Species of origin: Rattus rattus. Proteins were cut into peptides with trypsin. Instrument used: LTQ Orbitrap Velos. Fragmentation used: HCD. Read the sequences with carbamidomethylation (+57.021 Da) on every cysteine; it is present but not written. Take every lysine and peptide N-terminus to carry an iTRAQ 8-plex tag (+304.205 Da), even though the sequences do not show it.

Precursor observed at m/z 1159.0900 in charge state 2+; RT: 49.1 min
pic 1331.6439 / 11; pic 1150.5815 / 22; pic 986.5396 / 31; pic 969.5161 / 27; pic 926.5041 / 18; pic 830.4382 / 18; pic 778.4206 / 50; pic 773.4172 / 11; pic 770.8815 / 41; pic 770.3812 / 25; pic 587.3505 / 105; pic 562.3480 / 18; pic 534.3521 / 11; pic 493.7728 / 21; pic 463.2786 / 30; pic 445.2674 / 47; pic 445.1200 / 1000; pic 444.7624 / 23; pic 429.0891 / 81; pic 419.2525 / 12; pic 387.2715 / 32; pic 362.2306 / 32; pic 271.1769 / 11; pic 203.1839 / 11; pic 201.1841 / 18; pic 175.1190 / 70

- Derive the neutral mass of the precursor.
  The calculation (m/z − 1.00728) × 2 returns 2316.165 Da.

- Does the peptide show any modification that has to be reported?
  No, there is none to report.

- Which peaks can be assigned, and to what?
  175.1190 y1 +R, 387.2715 y3 +VL, 587.3505 y5 +AE, 773.4172 y7 +AD, 986.5396 y9 +GR, 493.7728 y9++, 770.3812 y14++, 362.2306 b1 +G, 463.2786 b2 +T, 562.3480 b3 +V, 778.4206 b5 +TD, 1331.6439 b10, 271.1769 y2-NH3, 969.5161 y9-NH3, 445.2674 b2-H2O, 534.3521 a3, 1150.5815 prec-NH3++, 770.8815 y14++ iso1

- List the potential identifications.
  GTVTDFSGFDGRADAEVLR [very strong, 99%]

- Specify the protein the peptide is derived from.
  Annexin A5 (Anxa5, P14668, Rattus norvegicus), residues 5 to 23.

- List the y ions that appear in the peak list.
  y1, y3, y5, y7, y9 and y14.

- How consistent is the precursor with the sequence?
  Expected m/z 1159.0899; deviation +0.1 ppm.